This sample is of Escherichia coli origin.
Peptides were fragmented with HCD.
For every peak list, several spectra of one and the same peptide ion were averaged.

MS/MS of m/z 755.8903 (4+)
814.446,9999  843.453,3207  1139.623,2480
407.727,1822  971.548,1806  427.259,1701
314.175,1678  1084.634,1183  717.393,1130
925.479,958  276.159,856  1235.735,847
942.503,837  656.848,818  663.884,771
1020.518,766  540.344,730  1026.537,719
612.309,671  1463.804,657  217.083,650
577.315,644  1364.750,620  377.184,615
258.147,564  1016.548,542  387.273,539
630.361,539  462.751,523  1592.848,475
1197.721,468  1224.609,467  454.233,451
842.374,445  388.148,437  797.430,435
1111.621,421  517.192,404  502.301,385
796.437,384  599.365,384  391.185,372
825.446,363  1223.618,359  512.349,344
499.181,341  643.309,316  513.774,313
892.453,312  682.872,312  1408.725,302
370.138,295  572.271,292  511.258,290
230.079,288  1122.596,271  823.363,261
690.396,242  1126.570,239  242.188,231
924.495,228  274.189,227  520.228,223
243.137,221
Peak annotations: y7 814.446, b10 1139.623, y7^2+ 407.727, y6 717.393, y8-NH3 925.479, y8 942.503, b9 1026.537, int. PQVEGT 612.309, b13 1463.804, b2 217.083, y3 387.273, y5 630.361, y8-H2O^2+ 462.751, b14 1592.848, int. PQVE 454.233, a10 1111.621, y4 502.301, y7-H2O 796.437, b15^2+ 825.446, b6 643.309, b9^2+ 513.774, b12^2+ 682.872, b5 572.271, int. PQVEG 511.258, int. GGD 230.079, b10-NH3 1122.596, y8-H2O 924.495, y2 274.189
Ranked matches:
#1 TDINQALNRLPQVEGTGGDVQPSQDLVR 99%
Modifications: none | Monoisotopic mass: 3019.5323 Da | Source protein: Chaperone protein ClpB (clpB, P63284) | Residues: 62-89 | Residues the ladder does not order: T1-D2, I3-Q5, L7-R9, P11-Q12, T16-V20, V27-R28